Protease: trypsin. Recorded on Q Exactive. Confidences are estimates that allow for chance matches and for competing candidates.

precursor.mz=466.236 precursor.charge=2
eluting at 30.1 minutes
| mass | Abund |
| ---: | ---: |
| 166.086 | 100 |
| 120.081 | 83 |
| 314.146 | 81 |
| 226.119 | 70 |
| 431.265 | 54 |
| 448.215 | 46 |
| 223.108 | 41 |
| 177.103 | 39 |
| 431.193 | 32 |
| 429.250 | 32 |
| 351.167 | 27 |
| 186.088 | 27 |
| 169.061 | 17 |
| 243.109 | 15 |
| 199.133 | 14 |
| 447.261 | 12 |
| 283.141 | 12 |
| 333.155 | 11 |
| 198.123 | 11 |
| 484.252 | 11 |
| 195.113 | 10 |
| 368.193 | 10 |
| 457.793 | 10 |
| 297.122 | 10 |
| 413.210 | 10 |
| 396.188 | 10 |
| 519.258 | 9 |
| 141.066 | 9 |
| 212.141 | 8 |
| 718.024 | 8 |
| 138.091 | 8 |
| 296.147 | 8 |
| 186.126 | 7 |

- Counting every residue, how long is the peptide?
  A total of 9 residues.

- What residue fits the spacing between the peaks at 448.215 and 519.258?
  The gap amounts to 71.043; the matching residue is alanine (A) at residue mass 71.037.

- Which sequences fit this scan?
  ANQVAPQGF
Certainty: 99%
Next best: nothing close

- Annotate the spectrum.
  166.086 y1+ +F | 223.108 y2+ +G | 351.167 y3+ +Q | 448.215 y4+ +P | 519.258 y5+ +A | 186.088 b2+ +AN | 314.146 b3+ +Q | 413.210 b4+ +V | 484.252 b5+ +A | 333.155 y3-H2O+ | 431.193 y4-NH3+ | 169.061 b2-NH3+ | 297.122 b3-NH3+ | 396.188 b4-NH3+ | 198.123 int. PQ-CO | 226.119 int. PQ | 243.109 int. NQ | 283.141 int. PQG | 120.081 immonium F